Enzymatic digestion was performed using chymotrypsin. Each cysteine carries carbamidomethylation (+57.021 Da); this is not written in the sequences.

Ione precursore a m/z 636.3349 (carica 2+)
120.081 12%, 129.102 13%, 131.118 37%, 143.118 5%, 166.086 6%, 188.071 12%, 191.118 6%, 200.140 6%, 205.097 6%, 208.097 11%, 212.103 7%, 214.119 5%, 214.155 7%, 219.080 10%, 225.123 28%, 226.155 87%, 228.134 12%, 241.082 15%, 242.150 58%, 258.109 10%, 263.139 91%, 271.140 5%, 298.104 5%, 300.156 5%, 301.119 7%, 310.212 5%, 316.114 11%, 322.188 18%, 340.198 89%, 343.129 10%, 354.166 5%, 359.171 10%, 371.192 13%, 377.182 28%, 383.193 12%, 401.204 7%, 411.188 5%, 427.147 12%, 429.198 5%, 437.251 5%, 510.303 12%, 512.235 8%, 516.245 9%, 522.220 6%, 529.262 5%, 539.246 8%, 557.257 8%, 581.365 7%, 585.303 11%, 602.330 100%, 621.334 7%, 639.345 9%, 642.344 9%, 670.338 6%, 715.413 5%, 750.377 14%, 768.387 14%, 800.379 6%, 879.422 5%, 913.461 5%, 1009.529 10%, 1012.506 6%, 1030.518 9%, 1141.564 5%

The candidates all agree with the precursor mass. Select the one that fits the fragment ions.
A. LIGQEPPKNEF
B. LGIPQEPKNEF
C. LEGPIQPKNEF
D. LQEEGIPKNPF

Choice D, LQEEGIPKNPF. Match counts for b and y ions: 1 for A, 1 for B, 2 for C and 11 for D.

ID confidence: very high
Ions assigned:
immonium F	120.081
y1	166.086
int(NP)	212.103
a2	214.155
b2-NH3	225.123
int(PK)	226.155
b2	242.150
int(QE)	258.109
y2	263.139
int(EEG-H2O)	298.104
int(EGI)	300.156
int(EEG)	316.114
int(PKN)	340.198
b3-NH3	354.166
y3-H2O	359.171
b3	371.192
y3	377.182
int(EEGI)	429.198
int(PKNP)	437.251
a5	529.262
b5-H2O	539.246
b5	557.257
y5-NH3	585.303
y5	602.330
a6	642.344
b6	670.338
y6	715.413
b9	1009.529
y9-H2O	1012.506
y9	1030.518